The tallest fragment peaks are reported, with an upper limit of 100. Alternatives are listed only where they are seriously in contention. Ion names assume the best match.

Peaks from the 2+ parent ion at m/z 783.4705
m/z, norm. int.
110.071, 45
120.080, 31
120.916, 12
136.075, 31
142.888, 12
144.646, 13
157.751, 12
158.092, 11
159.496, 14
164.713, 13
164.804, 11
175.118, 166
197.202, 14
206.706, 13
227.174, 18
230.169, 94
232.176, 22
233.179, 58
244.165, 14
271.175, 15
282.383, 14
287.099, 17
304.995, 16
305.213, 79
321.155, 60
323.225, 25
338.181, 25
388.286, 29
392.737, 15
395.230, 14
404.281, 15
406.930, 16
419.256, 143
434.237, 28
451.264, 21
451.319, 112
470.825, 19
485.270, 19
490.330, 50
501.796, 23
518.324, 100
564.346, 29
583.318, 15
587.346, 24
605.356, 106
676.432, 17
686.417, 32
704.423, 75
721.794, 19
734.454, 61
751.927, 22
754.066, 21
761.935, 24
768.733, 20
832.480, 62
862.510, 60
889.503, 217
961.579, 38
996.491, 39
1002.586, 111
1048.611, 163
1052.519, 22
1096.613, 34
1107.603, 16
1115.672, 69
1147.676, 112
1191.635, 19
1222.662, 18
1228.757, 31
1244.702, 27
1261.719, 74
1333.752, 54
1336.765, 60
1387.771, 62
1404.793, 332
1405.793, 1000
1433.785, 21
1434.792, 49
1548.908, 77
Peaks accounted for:
| m/z | ion |
|---|---|
| 136.075 | Imm-Y |
| 158.092 | y1-NH3 |
| 175.118 | y1 |
| 305.213 | whole tag |
| 321.155 | y2-NH3 |
| 338.181 | y2 |
| 419.256 | b1 |
| 434.237 | y3-NH3 |
| 451.264 | y3 |
| 490.330 | a2 |
| 518.324 | b2 |
| 564.346 | y4 |
| 587.346 | b3-H2O |
| 605.356 | b3 |
| 676.432 | a4 |
| 686.417 | b4-H2O |
| 704.423 | b4 |
| 734.454 | y6 |
| 832.480 | b5 |
| 862.510 | y7 |
| 889.503 | b6 |
| 961.579 | y8 |
| 1002.586 | b7 |
| 1048.611 | y9 |
| 1115.672 | b8 |
| 1147.676 | y10 |
| 1228.757 | b9 |
Top hit: [TMTpro]-NVSVQGIIIYR 0.99
Modified residues: a TMTpro tag on the N-terminus
Chemical formula: C65[13C]7H121N17[15N]2O19
Monoisotopic mass: 1564.9262 Da
Mass error: +0.2 ppm
Explained intensity: 41%
Cleavages seen: 10 of 10
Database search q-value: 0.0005
Observed mass: 1564.926 Da
Termini: one end was not made by the enzyme
Order not shown by the fragments: none

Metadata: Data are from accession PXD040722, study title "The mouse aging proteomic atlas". Organism(s): Mus musculus. The protease used was trypsin. Data acquired on Orbitrap Fusion Lumos.